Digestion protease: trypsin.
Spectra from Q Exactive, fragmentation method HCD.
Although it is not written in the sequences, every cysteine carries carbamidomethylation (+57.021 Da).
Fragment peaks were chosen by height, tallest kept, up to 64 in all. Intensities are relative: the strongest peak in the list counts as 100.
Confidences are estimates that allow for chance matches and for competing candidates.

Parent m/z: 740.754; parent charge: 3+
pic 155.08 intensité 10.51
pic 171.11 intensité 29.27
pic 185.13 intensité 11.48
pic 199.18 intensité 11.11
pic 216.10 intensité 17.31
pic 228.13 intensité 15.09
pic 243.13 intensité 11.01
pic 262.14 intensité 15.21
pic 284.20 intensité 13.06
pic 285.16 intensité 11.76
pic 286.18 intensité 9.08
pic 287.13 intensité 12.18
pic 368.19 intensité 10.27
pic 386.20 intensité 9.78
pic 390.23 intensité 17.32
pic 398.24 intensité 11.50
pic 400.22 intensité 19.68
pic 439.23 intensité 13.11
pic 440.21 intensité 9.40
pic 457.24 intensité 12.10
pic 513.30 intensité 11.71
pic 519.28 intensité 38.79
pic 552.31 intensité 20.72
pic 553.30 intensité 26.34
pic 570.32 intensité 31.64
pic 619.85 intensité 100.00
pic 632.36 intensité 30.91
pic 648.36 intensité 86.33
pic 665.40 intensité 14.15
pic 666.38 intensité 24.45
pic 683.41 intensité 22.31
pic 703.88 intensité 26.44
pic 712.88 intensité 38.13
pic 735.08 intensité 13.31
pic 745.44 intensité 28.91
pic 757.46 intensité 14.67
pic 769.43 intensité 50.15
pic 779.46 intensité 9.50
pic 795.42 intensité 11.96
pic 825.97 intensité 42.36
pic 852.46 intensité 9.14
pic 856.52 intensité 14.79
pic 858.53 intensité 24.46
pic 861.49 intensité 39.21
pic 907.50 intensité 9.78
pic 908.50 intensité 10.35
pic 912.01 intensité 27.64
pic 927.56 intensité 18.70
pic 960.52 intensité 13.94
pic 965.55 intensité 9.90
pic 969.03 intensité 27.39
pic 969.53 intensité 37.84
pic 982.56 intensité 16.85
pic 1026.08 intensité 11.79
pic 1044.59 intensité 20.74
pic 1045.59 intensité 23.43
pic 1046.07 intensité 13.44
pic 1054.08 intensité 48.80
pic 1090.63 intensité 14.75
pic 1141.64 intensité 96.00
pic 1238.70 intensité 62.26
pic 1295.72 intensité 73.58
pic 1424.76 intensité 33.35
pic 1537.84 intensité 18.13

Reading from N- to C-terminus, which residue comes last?
K (lysine).

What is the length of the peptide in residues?
Number of residues: 21.

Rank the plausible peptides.
IGLNTALLEGPPGELLIEKDK, probability 99%

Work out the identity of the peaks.
155.08 is int GP; 171.11 is b2; 185.13 is int AL; 216.10 is int NT; 228.13 is int LN; 243.13 is int LE; 262.14 is y2; 284.20 is b3; 285.16 is int GLN; 286.18 is int TAL; 287.13 is int NTA; 386.20 is int GLNT; 390.23 is y3; 398.24 is b4; 400.22 is int LNTA; 519.28 is y4; 552.31 is b6-H2O; 553.30 is b6-NH3; 570.32 is b6; 619.85 is y11^2; 632.36 is y5; 648.36 is y12^2; 665.40 is b7-H2O; 666.38 is b7-NH3; 683.41 is b7; 703.88 is y13-H2O^2; 712.88 is y13^2; 735.08 is precursor-NH3^3; 745.44 is y6; 769.43 is y14^2; 779.46 is b8-NH3; 825.97 is y15^2; 858.53 is y7; 861.49 is y16^2; 908.50 is b9-NH3; 912.01 is y17^2; 960.52 is y18-NH3^2; 969.03 is y18^2; 969.53 is y18^2+i; 982.56 is b10; 1044.59 is y9; 1054.08 is y20^2; 1141.64 is y10; 1238.70 is y11; 1295.72 is y12; 1424.76 is y13; 1537.84 is y14

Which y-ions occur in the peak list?
y2, y3, y4, y5, y6, y7, y9, y10, y11, y12, y13, y14, y15, y16, y17, y18 and y20.

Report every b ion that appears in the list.
b2, b3, b4, b6, b7 and b10.

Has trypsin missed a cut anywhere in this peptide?
Yes; the enzyme missed 1, after K19.

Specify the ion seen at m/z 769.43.
Ion: y14^2. m/z: 769.43. Corresponds to the last 14 residues (LEGPPGELLIEKDK), charge 2+.